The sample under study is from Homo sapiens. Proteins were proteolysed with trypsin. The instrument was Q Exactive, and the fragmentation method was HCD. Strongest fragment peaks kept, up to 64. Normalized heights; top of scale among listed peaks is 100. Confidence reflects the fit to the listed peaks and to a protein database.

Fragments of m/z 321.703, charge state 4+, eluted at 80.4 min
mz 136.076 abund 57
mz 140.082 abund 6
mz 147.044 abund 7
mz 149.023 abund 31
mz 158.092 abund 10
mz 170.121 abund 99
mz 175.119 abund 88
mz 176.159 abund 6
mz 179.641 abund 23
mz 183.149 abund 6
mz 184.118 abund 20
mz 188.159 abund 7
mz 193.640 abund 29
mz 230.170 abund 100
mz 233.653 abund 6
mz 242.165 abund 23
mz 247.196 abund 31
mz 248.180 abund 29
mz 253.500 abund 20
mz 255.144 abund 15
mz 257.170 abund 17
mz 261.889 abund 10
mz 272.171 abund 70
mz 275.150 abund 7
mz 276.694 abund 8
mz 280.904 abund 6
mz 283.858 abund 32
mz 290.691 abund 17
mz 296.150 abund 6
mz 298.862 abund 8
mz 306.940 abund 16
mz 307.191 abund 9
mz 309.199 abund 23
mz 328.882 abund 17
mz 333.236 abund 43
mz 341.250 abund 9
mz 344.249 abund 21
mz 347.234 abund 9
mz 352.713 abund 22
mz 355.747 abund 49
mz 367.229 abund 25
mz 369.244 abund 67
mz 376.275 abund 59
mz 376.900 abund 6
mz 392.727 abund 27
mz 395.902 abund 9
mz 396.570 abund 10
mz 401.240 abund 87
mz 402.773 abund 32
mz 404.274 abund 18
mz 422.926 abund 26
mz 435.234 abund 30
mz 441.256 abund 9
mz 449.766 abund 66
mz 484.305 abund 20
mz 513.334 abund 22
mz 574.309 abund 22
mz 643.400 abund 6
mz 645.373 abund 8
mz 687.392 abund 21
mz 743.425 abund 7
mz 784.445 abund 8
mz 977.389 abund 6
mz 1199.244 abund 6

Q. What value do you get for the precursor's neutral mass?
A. By the relation M = (m/z − 1.00728) × 4, M is 1282.783 Da.

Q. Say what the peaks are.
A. 175.119 y1 | 272.171 y2 | 435.234 y3 | 352.713 y5++ | 401.240 y6++ | 449.766 y7++ | 193.640 b1++ | 242.165 b2++ | 290.691 b3++ | 347.234 b4++ | 283.858 b5+++ | 158.092 y1-NH3 | 255.144 y2-NH3 | 574.309 y4-NH3 | 687.392 y5-NH3 | 784.445 y6-NH3 | 392.727 y6-NH3++ | 441.256 y7-NH3++ | 233.653 b2-NH3++ | 136.076 Imm-Y | 230.170 intact tag

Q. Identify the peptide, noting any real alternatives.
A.
1) (tmt)-RPPLRYPR - almost certain

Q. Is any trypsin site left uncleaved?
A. 1 (after R5).

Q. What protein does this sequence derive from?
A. Torsin-1A-interacting protein 1 (TOR1AIP1, Q5JTV8), residues 195 to 202.

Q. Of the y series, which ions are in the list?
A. y1, y2, y3, y5, y6 and y7.